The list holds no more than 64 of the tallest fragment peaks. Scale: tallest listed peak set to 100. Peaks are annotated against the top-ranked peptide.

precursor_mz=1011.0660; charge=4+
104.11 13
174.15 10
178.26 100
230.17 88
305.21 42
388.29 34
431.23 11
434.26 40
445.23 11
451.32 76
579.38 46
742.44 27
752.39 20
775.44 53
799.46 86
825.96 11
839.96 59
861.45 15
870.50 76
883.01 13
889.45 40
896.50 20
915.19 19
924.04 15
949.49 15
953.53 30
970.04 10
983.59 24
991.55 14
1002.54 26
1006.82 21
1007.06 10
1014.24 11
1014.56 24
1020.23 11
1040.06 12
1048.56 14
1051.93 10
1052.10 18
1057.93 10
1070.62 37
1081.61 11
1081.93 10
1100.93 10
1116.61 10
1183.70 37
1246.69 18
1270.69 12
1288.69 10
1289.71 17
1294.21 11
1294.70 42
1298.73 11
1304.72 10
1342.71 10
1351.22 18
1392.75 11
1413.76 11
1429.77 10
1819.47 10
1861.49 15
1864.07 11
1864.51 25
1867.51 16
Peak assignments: 305.21 -> cleaved tag | 434.26 -> b1+ | 445.23 -> b6++ | 451.32 -> y1+ | 579.38 -> y2+ | 742.44 -> y3+ | 752.39 -> b5+ | 775.44 -> b9++ | 799.46 -> y4+ | 839.96 -> b10++ | 861.45 -> a6+ | 870.50 -> y5+ | 889.45 -> b6+ | 896.50 -> b11++ | 915.19 -> b17+++ | 953.53 -> b18+++ | 970.04 -> b12++ | 983.59 -> y6+ | 1002.54 -> b7+ | 1006.82 -> precursor-NH3++++ | 1007.06 -> precursor-NH3++++ M+1 | 1020.23 -> b20+++ | 1040.06 -> b14-H2O++ | 1052.10 -> y14++ | 1057.93 -> b21+++ | 1070.62 -> y7+ | 1081.61 -> b22+++ | 1183.70 -> y8+ | 1246.69 -> y17++ | 1298.73 -> y9+ | 1413.76 -> y10+ | 1429.77 -> b18++
First choice: (+304.21)-EFGGGHIK(+304.21)DELFGTVK(+304.21)DDLSLAGYQK(+304.21), probability 0.99
PTMs: a TMTpro tag on the N-terminus, a TMTpro tag on K8, a TMTpro tag on K16 and a TMTpro tag on K26 | Molecular formula: C159[13C]28H294N36[15N]8O53 | Calculated mass: 4040.2365 Da | Precursor mass error: -0.4 ppm | Intensity explained: 60% | Bonds covered: 18 of 25 | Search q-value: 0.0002 | Source protein: Twinfilin-2 (Twf2, Q9Z0P5) | Organism: Mus musculus | Observed mass: 4040.235 Da

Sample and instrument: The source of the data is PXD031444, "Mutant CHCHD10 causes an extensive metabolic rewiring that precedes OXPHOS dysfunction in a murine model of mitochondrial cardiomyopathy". Sample: Mus musculus. The protease used was trypsin. MS instrument: Orbitrap Fusion Lumos | fragmentation: HCD.